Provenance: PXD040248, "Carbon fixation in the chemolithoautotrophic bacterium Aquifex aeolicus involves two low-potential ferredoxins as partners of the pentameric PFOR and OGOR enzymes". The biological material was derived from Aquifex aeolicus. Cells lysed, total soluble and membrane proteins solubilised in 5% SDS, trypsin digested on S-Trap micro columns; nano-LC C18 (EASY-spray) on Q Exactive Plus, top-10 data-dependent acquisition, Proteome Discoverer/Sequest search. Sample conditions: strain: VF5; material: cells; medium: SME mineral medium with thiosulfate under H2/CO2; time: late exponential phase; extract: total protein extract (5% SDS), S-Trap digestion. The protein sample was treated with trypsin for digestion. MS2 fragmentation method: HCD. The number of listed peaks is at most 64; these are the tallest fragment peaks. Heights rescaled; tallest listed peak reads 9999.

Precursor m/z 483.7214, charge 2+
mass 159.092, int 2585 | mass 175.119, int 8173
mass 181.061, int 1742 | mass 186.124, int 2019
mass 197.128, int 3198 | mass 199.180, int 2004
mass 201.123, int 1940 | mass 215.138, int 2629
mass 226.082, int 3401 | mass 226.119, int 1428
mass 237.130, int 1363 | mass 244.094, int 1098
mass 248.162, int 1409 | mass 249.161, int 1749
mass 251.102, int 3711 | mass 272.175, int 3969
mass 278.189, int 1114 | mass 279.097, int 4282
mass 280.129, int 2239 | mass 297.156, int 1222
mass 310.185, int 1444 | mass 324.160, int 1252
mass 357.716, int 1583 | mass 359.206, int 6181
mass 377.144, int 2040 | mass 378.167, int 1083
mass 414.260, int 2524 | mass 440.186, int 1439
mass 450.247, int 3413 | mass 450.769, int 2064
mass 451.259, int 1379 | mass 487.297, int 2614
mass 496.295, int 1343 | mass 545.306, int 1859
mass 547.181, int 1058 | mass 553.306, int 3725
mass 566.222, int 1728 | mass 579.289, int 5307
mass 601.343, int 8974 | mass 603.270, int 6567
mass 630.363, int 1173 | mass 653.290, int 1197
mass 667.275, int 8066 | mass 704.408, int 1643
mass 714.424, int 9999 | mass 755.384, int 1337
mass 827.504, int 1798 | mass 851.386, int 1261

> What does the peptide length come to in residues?
It has 7 residues.

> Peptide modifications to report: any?
Reportable modification: yes; oxidation on M4.

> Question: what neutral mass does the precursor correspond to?
Multiplying (m/z − 1.00728) by 2 gives a neutral mass of 965.428 Da.

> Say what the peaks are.
W immonium 159.092; y1 175.119; a2 272.175; y4 566.222; y5-CH4SO 603.270; y5 667.275

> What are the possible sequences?
LWTM[Oxidation]EDR
Est. probability: 0.95
Close rivals: none
Further peaks fit a co-eluting peptide: ENVDYIINKPSR (3+, m/z 483.26): b2 244.094; y3 359.206; y4 487.297; y5 601.343; y6 714.424; y7 827.504